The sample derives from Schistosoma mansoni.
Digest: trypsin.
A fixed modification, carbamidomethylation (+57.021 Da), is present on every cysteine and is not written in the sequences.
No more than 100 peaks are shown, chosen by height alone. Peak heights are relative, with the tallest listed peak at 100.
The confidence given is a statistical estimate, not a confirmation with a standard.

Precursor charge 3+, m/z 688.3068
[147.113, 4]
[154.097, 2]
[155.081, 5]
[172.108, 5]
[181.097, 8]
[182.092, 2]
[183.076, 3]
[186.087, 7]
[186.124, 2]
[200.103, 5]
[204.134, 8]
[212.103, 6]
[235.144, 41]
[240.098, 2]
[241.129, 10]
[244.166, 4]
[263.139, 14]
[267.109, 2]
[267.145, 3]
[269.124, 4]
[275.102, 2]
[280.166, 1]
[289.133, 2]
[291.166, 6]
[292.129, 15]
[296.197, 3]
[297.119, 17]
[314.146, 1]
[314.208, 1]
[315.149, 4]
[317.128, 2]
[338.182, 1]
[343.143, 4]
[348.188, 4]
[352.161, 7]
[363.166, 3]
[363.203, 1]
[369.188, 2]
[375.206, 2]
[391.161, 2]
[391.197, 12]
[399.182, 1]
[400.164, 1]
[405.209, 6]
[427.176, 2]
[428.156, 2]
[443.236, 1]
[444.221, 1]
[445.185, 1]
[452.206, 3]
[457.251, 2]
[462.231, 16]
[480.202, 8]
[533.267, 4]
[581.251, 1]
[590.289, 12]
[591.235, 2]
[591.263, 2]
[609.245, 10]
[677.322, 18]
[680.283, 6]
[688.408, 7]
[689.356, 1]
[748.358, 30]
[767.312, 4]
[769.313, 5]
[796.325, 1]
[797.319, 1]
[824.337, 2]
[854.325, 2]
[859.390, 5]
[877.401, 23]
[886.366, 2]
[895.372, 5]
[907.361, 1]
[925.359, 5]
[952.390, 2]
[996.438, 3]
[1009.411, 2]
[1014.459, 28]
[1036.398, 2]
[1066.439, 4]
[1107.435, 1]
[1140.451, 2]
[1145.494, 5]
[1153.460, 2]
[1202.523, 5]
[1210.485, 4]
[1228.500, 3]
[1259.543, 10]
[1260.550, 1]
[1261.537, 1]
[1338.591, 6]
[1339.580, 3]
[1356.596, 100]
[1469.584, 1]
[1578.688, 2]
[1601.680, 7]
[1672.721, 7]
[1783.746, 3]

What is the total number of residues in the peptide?
The peptide is 23 residues long.

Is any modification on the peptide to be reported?
No modifications to list.

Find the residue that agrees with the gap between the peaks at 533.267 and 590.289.
The step is 57.022; glycine (G) has residue mass 57.021 and matches it.

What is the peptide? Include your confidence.
VYQAGGMPGGMHEASGAGGGSGK
How sure: secure

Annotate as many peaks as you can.
147.113 -> y1, 204.134 -> y2, 291.166 -> y3, 348.188 -> y4, 405.209 -> y5, 533.267 -> y7, 590.289 -> y8, 677.322 -> y9, 748.358 -> y10, 877.401 -> y11, 1014.459 -> y12, 1145.494 -> y13, 1202.523 -> y14, 1259.543 -> y15, 1356.596 -> y16, 1672.721 -> y20, 263.139 -> b2, 391.197 -> b3, 462.231 -> b4, 1601.680 -> b17, 186.124 -> y2-H2O, 859.390 -> y11-H2O, 1338.591 -> y16-H2O, 1783.746 -> y21-NH3, 444.221 -> b4-H2O, 235.144 -> a2, 363.203 -> a3, 155.081 -> internal PG, 172.108 -> internal QA-CO, 186.087 -> internal AGG, 200.103 -> internal QA, 212.103 -> internal PGG, 267.109 -> internal HE, 292.129 -> internal YQ, 314.146 -> internal QAGG, 317.128 -> internal AGGM, 343.143 -> internal GGMP, 363.166 -> internal YQA, 480.202 -> internal PGGMH, 609.245 -> internal PGGMHE, 1260.550 -> y15 iso1

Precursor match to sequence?
The calculated m/z is 688.3072, so the error is -0.5 ppm.

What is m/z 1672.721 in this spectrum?
The peak at m/z 1672.721 is y20: the last 20 residues (AGGMPGGMHEASGAGGGSGK), charge 1+.